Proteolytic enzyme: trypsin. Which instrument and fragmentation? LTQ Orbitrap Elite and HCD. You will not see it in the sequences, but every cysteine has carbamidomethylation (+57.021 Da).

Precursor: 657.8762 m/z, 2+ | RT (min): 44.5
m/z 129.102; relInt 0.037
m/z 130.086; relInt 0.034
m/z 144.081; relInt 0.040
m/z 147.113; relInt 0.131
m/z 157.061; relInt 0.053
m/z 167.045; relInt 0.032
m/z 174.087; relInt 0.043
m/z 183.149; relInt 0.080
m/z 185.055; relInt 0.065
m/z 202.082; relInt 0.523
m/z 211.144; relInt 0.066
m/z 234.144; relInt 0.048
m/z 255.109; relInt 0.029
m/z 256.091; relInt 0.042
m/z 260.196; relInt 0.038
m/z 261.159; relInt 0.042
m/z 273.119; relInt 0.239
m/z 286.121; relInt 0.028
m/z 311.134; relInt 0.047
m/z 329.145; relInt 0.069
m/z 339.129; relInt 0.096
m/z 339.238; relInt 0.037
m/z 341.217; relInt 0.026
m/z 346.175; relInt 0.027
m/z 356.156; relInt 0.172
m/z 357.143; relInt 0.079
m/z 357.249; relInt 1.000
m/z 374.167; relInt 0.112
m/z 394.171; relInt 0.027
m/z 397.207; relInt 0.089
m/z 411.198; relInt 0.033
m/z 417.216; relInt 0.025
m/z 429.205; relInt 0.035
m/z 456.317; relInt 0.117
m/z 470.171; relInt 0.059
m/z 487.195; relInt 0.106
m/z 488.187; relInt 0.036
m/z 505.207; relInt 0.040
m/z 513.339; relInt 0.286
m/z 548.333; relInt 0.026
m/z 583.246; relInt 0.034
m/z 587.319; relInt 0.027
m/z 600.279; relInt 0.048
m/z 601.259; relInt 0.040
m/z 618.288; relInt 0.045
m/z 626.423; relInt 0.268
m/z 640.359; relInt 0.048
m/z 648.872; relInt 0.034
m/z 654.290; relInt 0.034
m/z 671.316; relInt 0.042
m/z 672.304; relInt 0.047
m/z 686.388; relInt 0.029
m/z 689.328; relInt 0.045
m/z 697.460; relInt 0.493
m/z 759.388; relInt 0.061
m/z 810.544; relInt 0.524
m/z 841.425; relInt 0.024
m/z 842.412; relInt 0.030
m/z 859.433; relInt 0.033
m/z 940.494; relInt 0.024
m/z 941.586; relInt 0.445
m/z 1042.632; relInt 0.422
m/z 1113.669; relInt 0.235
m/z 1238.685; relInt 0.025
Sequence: SNATMLALGVPIK (prob. 99%)
Mods: none
Bonds covered: 11 of 12
Order taken from the database: S1-N2
Annotated peaks:
| m/z | ion |
|---|---|
| 147.113 | y1 |
| 260.196 | y2 |
| 357.249 | y3 |
| 456.317 | y4 |
| 513.339 | y5 |
| 626.423 | y6 |
| 697.460 | y7 |
| 810.544 | y8 |
| 941.586 | y9 |
| 1042.632 | y10 |
| 1113.669 | y11 |
| 202.082 | b2 |
| 273.119 | b3 |
| 374.167 | b4 |
| 505.207 | b5 |
| 618.288 | b6 |
| 689.328 | b7 |
| 859.433 | b9 |
| 129.102 | y1-H2O |
| 130.086 | y1-NH3 |
| 339.238 | y3-H2O |
| 548.333 | y11-H2O²⁺ |
| 185.055 | b2-NH3 |
| 255.109 | b3-H2O |
| 256.091 | b3-NH3 |
| 356.156 | b4-H2O |
| 357.143 | b4-NH3 |
| 487.195 | b5-H2O |
| 600.279 | b6-H2O |
| 601.259 | b6-NH3 |
| 671.316 | b7-H2O |
| 672.304 | b7-NH3 |
| 841.425 | b9-H2O |
| 842.412 | b9-NH3 |
| 940.494 | b10-H2O |
| 174.087 | a2 |
| 648.872 | precursor-H2O²⁺ |
| 183.149 | internal PI-CO |
| 211.144 | internal PI |
| 341.217 | internal ALGV |
| 417.216 | internal ATML |